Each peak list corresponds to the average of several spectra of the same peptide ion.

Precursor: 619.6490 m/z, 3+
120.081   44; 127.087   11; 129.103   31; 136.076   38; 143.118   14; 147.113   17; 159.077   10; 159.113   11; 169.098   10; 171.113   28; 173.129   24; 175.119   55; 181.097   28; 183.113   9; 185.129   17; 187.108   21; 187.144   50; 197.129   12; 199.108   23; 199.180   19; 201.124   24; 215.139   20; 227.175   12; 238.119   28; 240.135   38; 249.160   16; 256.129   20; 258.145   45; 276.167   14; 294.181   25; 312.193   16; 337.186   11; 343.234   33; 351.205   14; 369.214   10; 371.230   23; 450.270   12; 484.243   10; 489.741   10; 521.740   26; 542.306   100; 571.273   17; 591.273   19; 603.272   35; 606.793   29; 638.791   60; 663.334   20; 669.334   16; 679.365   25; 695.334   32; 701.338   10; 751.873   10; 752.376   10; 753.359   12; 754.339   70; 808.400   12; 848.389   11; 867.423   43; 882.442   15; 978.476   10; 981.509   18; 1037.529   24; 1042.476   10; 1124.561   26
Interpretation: VGPTLIAYSM[Oxidation]EHPGAAAR [near certain, 99%]
Molecular formula: C81H129N23O25S | Backbone bonds with an ion: 9 of 17 | Protein match: Large ribosomal subunit protein uL10 (rplJ, P0A7J3) | Residues: 77-94
Peak labels:
  175.12 y1
  542.31 y6
  679.37 y7
  808.40 y8
  1042.48 y10
  521.74 y10++
  603.27 y11++
  638.79 y12++
  695.33 y13++
  751.87 y14++
  978.48 y10-CH4SO
  489.74 y10-CH4SO++
  571.27 y11-CH4SO++
  606.79 y12-CH4SO++
  663.33 y13-CH4SO++
  337.19 b4-H2O
  450.27 b5-H2O
  129.10 a2
  238.12 internal GPT-H2O
  256.13 internal GPT
  294.18 internal PTL-H2O
  312.19 internal PTL
  369.21 internal GPTL
  136.08 Imm-Y
  752.38 y14++ iso1

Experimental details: The sample originates from Escherichia coli. MS/MS fragmentation: HCD.